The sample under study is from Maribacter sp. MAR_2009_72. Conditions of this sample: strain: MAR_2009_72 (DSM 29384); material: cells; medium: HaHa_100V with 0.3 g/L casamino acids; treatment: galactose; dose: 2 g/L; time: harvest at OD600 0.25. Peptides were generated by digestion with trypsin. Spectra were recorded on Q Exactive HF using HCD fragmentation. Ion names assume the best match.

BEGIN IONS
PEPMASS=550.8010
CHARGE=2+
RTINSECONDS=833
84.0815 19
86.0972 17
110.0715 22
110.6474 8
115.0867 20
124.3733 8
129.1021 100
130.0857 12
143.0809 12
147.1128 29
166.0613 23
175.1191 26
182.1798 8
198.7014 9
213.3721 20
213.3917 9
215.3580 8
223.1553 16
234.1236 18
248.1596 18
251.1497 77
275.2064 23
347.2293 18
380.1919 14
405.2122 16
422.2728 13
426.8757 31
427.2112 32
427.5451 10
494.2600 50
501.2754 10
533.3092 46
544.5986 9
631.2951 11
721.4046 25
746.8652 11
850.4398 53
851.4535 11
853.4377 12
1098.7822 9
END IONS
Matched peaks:
- 84.0815: imm K-NH3
- 86.0972: imm L/I
- 110.0715: imm H
- 129.1021: y_1-H2O
- 130.0857: y_1-NH3
- 147.1128: y_1
- 223.1553: a_2
- 248.1596: y_2
- 251.1497: b_2
- 347.2293: y_3
- 380.1919: b_3
- 494.2600: y_9²⁺
- 721.4046: y_7
- 850.4398: y_8
- 853.4377: b_8
Best hit: LHESTSVVTK
How sure: confident, 99%
Modified residues: none | Calculated monoisotopic mass: 1099.5873 Da | Error: +0.1 ppm | Bonds covered: 6 of 9 | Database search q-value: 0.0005 | Stretches of unproven order: S4-V7